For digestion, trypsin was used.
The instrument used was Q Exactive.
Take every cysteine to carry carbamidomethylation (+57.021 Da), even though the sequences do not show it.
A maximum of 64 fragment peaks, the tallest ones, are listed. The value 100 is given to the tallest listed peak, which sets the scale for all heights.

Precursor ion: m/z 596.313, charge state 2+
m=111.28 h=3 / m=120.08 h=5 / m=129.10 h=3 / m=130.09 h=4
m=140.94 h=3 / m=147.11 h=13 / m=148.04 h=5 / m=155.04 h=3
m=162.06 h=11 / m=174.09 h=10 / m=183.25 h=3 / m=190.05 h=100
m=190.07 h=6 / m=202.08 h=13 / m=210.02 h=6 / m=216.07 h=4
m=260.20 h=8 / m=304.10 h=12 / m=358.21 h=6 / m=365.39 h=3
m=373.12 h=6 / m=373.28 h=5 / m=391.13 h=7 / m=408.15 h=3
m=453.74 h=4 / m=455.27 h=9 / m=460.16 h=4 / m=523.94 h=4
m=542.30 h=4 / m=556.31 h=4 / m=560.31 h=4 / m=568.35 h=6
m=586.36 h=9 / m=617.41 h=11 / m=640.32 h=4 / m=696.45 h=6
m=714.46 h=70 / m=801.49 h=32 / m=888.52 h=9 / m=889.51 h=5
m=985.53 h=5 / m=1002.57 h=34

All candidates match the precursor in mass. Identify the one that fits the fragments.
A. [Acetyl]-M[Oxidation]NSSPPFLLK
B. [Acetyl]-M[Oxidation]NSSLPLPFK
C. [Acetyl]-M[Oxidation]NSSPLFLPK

The answer is A, [Acetyl]-M[Oxidation]NSSPPFLLK.

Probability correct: 0.99
Matched peaks:
ion	m/z
F immonium	120.08
y1-H2O	129.10
y1-NH3	130.09
y1	147.11
a1	162.06
internal NS-CO	174.09
b1	190.05
internal NS	202.08
y2	260.20
b2	304.10
internal PFL	358.21
b3-H2O	373.12
y3	373.28
b3	391.13
internal PPFL	455.27
b4-H2O	460.16
internal PPFLL	568.35
y5	617.41
y6	714.46
y7	801.49
y8	888.52
y9-NH3	985.53
y9	1002.57